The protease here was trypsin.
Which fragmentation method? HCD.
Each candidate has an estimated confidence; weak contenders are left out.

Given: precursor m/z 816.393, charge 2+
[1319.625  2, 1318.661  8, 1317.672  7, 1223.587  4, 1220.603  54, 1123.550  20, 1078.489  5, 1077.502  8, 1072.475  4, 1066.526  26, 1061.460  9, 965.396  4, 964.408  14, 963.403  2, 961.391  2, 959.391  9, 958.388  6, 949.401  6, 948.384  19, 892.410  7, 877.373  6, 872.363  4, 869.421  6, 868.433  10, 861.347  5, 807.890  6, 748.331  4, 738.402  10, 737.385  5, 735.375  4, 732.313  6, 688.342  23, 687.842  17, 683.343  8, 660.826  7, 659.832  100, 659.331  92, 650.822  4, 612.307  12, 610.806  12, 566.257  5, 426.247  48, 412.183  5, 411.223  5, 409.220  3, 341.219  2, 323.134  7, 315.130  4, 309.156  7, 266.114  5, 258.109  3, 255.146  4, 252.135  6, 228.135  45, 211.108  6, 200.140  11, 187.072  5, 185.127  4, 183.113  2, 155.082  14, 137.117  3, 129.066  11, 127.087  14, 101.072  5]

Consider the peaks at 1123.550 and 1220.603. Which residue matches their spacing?
The two peaks differ by 97.053; this matches proline (P), residue mass 97.053.

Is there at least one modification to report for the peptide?
No reportable modification.

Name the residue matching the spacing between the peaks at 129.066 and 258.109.
Observed difference: 129.043. Matching residue: glutamate (E). Residue mass: 129.043.

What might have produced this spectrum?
{"GAEGPPGPTGQAGEPGPR": "99%"}

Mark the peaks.
y4 = 426.25, y6 = 612.31, y7 = 683.34, y9 = 868.43, y11 = 1066.53, y12 = 1123.55, y13 = 1220.60, y13++ = 610.81, y14++ = 659.33, y15++ = 687.84, b2 = 129.07, b3 = 258.11, b4 = 315.13, b5 = 412.18, b7 = 566.26, b13 = 1077.50, y2-NH3 = 255.15, y4-NH3 = 409.22, y14-NH3++ = 650.82, a2 = 101.07, internal GP-CO = 127.09, internal GP = 155.08, internal EG = 187.07, internal GPP = 252.14, internal GPPG = 309.16, y14++ 13C = 659.83, y15++ 13C = 688.34